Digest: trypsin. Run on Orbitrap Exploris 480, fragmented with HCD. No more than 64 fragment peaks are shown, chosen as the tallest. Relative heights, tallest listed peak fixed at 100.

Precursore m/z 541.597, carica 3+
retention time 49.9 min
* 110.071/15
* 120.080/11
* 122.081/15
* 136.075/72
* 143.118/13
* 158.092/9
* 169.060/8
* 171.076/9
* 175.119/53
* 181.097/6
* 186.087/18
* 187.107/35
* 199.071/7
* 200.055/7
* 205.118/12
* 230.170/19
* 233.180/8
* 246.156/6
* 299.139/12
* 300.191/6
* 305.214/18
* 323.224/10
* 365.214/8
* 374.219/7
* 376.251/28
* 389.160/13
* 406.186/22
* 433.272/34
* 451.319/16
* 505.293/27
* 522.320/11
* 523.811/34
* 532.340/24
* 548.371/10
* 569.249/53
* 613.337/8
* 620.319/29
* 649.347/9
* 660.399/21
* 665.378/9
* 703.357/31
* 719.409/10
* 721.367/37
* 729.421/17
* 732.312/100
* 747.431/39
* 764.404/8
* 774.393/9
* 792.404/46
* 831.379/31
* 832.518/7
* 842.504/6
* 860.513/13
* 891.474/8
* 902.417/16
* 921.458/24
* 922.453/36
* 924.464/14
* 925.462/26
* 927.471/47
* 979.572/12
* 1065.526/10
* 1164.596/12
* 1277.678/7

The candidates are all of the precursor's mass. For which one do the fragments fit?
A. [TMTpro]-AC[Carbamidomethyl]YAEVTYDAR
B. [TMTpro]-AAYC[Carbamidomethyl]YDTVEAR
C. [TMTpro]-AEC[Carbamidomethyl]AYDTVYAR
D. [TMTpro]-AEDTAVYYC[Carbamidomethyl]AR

Candidate D, [TMTpro]-AEDTAVYYC[Carbamidomethyl]AR.

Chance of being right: 99%
Explained peaks: 136.075 is Imm-Y, 158.092 is y1-NH3, 175.119 is y1, 246.156 is y2, 305.214 is tag ion, 376.251 is b1, 389.160 is y3-NH3, 406.186 is y3, 505.293 is b2, 569.249 is y4, 620.319 is b3, 703.357 is b4-H2O, 721.367 is b4, 732.312 is y5, 764.404 is a5, 774.393 is b5-H2O, 792.404 is b5, 831.379 is y6, 891.474 is b6, 902.417 is y7